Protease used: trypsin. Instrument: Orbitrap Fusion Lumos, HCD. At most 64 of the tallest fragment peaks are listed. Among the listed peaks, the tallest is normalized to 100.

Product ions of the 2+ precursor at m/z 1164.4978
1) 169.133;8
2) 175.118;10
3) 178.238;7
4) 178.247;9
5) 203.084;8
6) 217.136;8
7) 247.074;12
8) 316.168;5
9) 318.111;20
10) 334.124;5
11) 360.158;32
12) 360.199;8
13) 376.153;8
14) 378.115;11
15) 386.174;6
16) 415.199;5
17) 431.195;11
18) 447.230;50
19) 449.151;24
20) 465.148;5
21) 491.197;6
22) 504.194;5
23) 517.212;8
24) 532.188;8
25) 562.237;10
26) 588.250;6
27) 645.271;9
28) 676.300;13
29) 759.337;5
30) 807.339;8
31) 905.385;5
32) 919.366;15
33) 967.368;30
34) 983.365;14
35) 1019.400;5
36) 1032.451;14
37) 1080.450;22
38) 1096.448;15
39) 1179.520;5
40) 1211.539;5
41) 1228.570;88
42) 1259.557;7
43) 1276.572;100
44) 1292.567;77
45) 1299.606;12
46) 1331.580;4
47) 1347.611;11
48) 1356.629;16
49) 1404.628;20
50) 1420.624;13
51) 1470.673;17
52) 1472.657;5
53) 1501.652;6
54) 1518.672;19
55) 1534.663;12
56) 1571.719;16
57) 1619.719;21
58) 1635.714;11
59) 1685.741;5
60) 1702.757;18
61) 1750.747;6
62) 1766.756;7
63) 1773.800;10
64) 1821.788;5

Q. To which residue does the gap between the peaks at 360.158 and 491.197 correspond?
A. The distance between the peaks is 131.039, which fits the residue mass of methionine (M), 131.040.

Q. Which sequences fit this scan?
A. IMDMAM(ox)TNGAPVIC(cam)MNDSGGAR
Estimated probability: 0.98

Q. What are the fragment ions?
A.
- 175.118: y1
- 203.084: internal MA
- 217.136: a2
- 247.074: internal MD
- 318.111: internal DMA
- 360.158: b3
- 360.199: y4
- 378.115: internal MDM
- 447.230: y5
- 449.151: internal MDMA
- 465.148: internal DMAM(ox)
- 491.197: b4
- 562.237: b5
- 645.271: b6-CH4SO
- 676.300: y7
- 807.339: y8
- 967.368: y9
- 1080.450: y10
- 1179.520: y11
- 1259.557: y12-NH3
- 1276.572: y12
- 1347.611: y13
- 1404.628: y14
- 1501.652: y15-NH3
- 1518.672: y15
- 1619.719: y16
- 1702.757: y17-CH4SO
- 1773.800: y18-CH4SO

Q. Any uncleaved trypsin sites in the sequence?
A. There are none.

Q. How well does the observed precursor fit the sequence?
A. A theoretical m/z of 1164.4991 puts the error at -1.1 ppm.